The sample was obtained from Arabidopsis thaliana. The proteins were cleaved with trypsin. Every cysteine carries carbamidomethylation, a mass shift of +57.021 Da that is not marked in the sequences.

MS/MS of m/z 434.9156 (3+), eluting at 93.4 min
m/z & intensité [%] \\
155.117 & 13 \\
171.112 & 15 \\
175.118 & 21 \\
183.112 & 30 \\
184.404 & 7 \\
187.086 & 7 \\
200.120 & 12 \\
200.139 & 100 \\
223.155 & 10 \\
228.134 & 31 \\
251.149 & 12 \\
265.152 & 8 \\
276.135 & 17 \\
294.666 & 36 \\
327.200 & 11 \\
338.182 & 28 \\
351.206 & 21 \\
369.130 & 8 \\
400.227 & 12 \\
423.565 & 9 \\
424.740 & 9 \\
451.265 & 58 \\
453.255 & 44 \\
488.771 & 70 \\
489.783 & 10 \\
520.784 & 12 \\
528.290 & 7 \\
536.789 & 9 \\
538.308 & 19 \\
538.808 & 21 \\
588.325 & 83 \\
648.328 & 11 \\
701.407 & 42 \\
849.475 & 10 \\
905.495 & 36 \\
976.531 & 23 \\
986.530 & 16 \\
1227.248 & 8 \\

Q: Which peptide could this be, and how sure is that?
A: NLVAGFIHIYR
Match confidence: 0.99

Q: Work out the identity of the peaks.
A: 171.11 -> int. VA, 175.12 -> y1+, 200.14 -> a2+, 223.16 -> int. IH-CO, 228.13 -> b2+, 251.15 -> int. IH, 276.14 -> int. AGF, 294.67 -> y4++, 327.20 -> b3+, 338.18 -> y2+, 351.21 -> y5++, 424.74 -> y6++, 451.27 -> y3+, 453.26 -> y7++, 488.77 -> y8++, 538.31 -> y9++, 538.81 -> y9++ isotope, 588.33 -> y4+, 701.41 -> y5+, 905.50 -> y7+, 976.53 -> y8+